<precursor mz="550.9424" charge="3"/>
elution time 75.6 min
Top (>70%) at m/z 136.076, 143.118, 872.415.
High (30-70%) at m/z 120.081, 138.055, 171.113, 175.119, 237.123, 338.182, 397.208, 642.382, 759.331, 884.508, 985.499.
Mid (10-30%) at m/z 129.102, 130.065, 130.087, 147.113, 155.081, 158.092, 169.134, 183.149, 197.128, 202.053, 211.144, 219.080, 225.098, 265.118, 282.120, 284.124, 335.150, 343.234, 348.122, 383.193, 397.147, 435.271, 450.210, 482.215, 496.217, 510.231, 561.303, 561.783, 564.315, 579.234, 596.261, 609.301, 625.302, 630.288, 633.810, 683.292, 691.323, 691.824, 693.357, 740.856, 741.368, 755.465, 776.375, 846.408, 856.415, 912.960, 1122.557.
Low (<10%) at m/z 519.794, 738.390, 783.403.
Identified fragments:
| m/z | ion |
|---|---|
| 136.076 | Imm-Y |
| 872.415 | y6 |
| 143.118 | a2 |
| 985.499 | y7 |
| 171.113 | b2 |
| 338.182 | y2 |
| 175.119 | y1 |
| 759.331 | y5 |
| 630.288 | y4 |
| 740.856 | y12^2+ |
| 561.783 | y8^2+ |
| 776.375 | y13^2+ |
| 691.824 | y11^2+ iso1 |
| 397.147 | DGSH internal |
| 691.323 | y11^2+ |
| 633.810 | y10^2+ |
| 1122.557 | y8 |
| 282.120 | GSH internal |
| 158.092 | y1-NH3 |
| 225.098 | SH internal |
Proposed sequence: VAVDGSHLLEYEYR
Confidence: secure, 99%
Modifications: none | Chemical formula: C74H111N19O24 | Calculated monoisotopic mass: 1649.8049 Da | Precursor error: +0.3 ppm | Matched intensity: 48% | Bond coverage: 11 of 13 | Protein's organism: Dicentrarchus labrax | Precursor neutral mass: 1649.805 Da | Residues whose order the peaks leave open: G5-S6, Y11-E12
Another precursor seems to contribute: AM(+15.99)ELPADVIK (2+), giving y1 147.113, b2 219.080, b3 348.122, y6 642.382, y7 755.465, y8 884.508

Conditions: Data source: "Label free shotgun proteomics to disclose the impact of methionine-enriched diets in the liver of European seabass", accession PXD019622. The sample derives from Dicentrarchus labrax. Experimental condition: material: liver; time: 85 days of feeding. Digestion protease: trypsin. Run on Q Exactive.